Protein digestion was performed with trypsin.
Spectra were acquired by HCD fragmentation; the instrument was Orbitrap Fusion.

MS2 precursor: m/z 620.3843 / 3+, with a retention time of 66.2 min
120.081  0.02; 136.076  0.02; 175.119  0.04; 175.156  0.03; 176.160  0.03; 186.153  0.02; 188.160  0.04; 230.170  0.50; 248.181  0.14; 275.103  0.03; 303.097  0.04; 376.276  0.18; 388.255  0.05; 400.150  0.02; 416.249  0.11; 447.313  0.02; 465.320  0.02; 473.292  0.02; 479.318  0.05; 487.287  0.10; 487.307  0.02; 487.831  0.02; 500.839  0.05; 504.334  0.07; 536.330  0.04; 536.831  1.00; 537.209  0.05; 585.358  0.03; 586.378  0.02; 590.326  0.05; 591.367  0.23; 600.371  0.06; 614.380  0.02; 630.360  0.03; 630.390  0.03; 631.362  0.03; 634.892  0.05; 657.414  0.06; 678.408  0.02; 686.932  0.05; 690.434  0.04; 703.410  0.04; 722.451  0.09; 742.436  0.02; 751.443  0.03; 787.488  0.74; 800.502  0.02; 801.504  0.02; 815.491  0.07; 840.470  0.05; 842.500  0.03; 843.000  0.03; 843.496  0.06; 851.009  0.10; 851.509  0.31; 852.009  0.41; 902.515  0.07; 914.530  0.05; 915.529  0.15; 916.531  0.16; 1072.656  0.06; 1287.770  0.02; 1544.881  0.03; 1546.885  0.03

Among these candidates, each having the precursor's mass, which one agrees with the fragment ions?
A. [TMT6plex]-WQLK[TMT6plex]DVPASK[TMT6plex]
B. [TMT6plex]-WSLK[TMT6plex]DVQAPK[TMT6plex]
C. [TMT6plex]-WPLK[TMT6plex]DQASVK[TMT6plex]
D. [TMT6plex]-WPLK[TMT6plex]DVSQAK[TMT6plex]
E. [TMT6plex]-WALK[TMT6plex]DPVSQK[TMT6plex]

Answer: E ([TMT6plex]-WALK[TMT6plex]DPVSQK[TMT6plex]). Counting the matched b and y ions gives 4 for A, 5 for B, 4 for C, 5 for D and 19 for E.

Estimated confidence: almost certain, 99%
Fragment annotation: 376.276: y(1) +K[TMT6plex], 504.334: y(2) +Q, 591.367: y(3) +S, 690.434: y(4) +V, 787.488: y(5) +P, 902.515: y(6) +D, 630.390: y(7) 2+ +K[TMT6plex], 686.932: y(8) 2+ +L, 722.451: y(9) 2+ +A, 416.249: b(1) +[TMT6plex]-W, 487.287: b(2) +A, 600.371: b(3) +L, 479.318: b(4) 2+ +K[TMT6plex], 1072.656: b(5) +D, 536.831: b(5) 2+, 585.358: b(6) 2+ +P, 634.892: b(7) 2+ +V, 678.408: b(8) 2+ +S, 742.436: b(9) 2+ +Q, 487.307: y(2)-NH3, 388.255: a(1), 614.380: p-H2O 3+, 473.292: internal K[TMT6plex]D, 586.378: internal LK[TMT6plex]D, 657.414: internal ALK[TMT6plex]D, 230.170: intact tag